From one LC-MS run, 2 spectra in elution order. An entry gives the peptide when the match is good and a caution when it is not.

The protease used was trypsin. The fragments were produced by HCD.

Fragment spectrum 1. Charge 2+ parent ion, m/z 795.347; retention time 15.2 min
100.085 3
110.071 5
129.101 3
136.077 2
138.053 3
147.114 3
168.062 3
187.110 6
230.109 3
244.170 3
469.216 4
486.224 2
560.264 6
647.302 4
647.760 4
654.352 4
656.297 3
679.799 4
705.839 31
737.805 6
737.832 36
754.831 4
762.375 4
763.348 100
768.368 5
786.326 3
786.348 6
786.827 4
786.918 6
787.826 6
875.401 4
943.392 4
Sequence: DVRDYFM(+15.99)SC(+71.04)PNR
Match probability: 35%
Measured neutral mass: 1588.679 Da
Fragment matches:
- 560.264: y4
- 647.302: y5
- 737.832: y11^2+
- 486.224: b4
- 943.392: b7
- 187.110: a2
- 763.348: precursor-64^2+
- 786.348: precursor-18^2+
- 786.827: precursor-17^2+
- 136.077: Y immonium

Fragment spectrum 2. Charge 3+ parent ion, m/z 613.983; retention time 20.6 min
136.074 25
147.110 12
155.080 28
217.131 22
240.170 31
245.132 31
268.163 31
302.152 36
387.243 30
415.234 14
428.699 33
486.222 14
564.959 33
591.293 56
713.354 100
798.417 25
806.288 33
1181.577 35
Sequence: FPGIPFPLDAAVE(+14.02)C(+57.02)HR
Match probability: 20%
Alternatives: FPGIPFPLD(+14.02)AAVEC(+57.02)HR (15%)
The peaks do not settle the modification site.
Measured neutral mass: 1838.927 Da
Fragment matches (top candidate):
- 486.222: y8^2+
- 1181.577: y10
- 591.293: y10^2+
- 713.354: y12^2+
- 798.417: y14^2+
- 564.959: y15^3+
- 245.132: b2
- 302.152: b3
- 415.234: b4
- 217.131: a2
- 387.243: a4